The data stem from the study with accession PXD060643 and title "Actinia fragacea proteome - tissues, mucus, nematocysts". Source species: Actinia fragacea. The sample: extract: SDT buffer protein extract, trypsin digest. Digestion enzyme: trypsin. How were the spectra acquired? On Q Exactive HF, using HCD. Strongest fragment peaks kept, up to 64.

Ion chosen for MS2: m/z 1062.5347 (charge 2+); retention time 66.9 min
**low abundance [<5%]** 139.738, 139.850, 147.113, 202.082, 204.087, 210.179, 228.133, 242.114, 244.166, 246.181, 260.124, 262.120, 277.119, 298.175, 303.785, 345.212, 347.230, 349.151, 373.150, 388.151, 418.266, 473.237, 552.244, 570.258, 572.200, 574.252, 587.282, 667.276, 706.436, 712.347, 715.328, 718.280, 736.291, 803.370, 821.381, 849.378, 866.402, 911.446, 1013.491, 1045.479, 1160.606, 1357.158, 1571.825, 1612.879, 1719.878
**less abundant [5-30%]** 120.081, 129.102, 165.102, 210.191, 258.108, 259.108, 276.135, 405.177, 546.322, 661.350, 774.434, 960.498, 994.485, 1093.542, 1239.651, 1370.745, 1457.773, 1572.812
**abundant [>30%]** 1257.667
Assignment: FQEFN(+0.98)SLPVTGELDQATVK, confident
Share of listed intensity explained: 69% | Cleavages seen: 15 of 18 | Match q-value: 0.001 | Observed mass: 2123.055 Da | Order not fixed by the main ion series: F1-Q2, V9-T10, G11-E12
Assigned peaks:
147.113	y1+
246.181	y2+
347.230	y3+
418.266	y4+
546.322	y5+
661.350	y6+
774.434	y7+
960.498	y9+
1160.606	y11+
1257.667	y12+
1370.745	y13+
1457.773	y14+
1572.812	y15+
1719.878	y16+
276.135	b2+
405.177	b3+
552.244	b4+
667.276	b5+
129.102	y1-H2O+
1239.651	y12-H2O+
259.108	b2-NH3+
388.151	b3-NH3+
736.291	b6-H2O+
849.378	b7-H2O+
258.108	internal QE
277.119	internal EF
298.175	internal SLP
120.081	Imm-F